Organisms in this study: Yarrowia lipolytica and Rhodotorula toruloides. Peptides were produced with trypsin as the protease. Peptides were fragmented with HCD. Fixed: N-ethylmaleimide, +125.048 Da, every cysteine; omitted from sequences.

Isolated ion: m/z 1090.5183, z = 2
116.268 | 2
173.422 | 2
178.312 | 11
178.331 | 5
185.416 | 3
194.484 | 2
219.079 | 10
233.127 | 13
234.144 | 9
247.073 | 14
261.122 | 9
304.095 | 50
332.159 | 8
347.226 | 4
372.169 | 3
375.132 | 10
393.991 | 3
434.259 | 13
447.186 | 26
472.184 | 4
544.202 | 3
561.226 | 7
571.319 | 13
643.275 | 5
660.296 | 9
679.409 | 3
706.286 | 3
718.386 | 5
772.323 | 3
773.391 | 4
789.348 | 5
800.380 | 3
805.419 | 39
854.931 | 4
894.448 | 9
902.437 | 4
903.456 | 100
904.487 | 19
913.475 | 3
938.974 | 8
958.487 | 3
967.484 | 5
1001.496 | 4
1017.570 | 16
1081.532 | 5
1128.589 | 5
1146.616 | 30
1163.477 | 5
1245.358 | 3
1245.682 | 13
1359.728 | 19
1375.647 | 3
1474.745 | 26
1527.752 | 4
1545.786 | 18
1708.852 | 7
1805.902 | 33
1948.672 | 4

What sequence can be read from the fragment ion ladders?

A precursor at m/z 1090.5183 with charge 2+ means a neutral mass of 2179.022 Da.

y ladder, starting at 19.018 for water plus a proton, read from the C-terminus:
y2 234.144: +215.126 = possibly K + S
y3 347.226: +113.082 = L/I
y4 434.259: +87.033 = S
y5 571.319: +137.060 = H
y6 718.386: +147.067 = F
y7 805.419: +87.033 = S
y8 904.487: +99.068 = V
y9 1017.570: +113.083 = L/I
y10 1146.616: +129.046 = E
y11 1245.682: +99.066 = V
y12 1359.728: +114.046 = N
y13 1474.745: +115.017 = D
y14 1545.786: +71.041 = A
y15 1708.852: +163.066 = Y
y16 1805.902: +97.050 = P
Between the last y ion and the whole peptide (MH+): 374.13 = residues not identified by this step

Stepping through the b ions from the N-terminus, beginning from a proton (1.007):
b2 247.073: +246.066 = possibly D + M
b3 304.095: +57.022 = G
b4 375.132: +71.037 = A
b5 472.184: +97.052 = P
b7 706.286: +234.102 = possibly A + Y, or F + S, or H + P

Together the steps give [246.066]GAPYADNVELVSFHSL[215.126], with each open stretch written as its mass. I and L are not distinguished.

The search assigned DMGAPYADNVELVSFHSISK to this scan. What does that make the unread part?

The gap of 246.066 is DM, calculated 246.067.
The gap of 215.126 is SK, calculated 215.127.
The whole peptide comes to 2179.026 Da, against 2179.022 measured.

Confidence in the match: near certain
Marked peaks:
219.079  a2
233.127  int(PY-CO)
234.144  y2
247.073  b2
261.122  int(PY)
304.095  b3
332.159  int(APY)
347.226  y3
375.132  b4
434.259  y4
447.186  int(PYAD)
472.184  b5
561.226  int(PYADN)
571.319  y5
660.296  int(PYADNV)
706.286  b7
718.386  y6
773.391  y14++
805.419  y7
854.931  y15++
894.448  y16-H2O++
903.456  y16++
904.487  y8
938.974  y17++
958.487  y18-H2O++
967.484  y18++
1017.570  y9
1146.616  y10
1245.682  y11
1359.728  y12
1474.745  y13
1545.786  y14
1708.852  y15
1805.902  y16